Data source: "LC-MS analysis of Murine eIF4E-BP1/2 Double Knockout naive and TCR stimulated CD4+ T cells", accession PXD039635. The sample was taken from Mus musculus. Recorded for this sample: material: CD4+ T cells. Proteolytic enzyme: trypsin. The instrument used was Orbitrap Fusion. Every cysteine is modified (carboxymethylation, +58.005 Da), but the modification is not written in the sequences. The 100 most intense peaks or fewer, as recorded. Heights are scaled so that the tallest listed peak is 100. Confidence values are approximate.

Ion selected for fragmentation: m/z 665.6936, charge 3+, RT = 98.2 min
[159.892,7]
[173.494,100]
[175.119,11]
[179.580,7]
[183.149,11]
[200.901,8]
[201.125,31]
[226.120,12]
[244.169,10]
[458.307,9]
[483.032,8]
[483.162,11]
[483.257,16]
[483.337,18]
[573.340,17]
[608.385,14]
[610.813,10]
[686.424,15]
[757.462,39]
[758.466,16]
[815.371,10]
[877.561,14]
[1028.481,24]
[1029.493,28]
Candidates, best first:
* DLSSVFHGANPLAIDLLGR: 0.90
PTMs: none
Share of listed intensity explained: 45%
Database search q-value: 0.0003
From protein: Mitogen-activated protein kinase 11 (Mapk11, Q9WUI1)
Protein positions: 269-287
Protein's organism: Mus musculus
Measured neutral mass: 1994.059 Da
Peak identities: 175.12 is y1 +R, 458.31 is y4 +LLG, 573.34 is y5 +D, 686.42 is y6 +I, 757.46 is y7 +A, 1028.48 is b10, 610.81 is b12-H2O(2+), 201.13 is a2, 758.47 is y7 iso1, 1029.49 is b10 iso1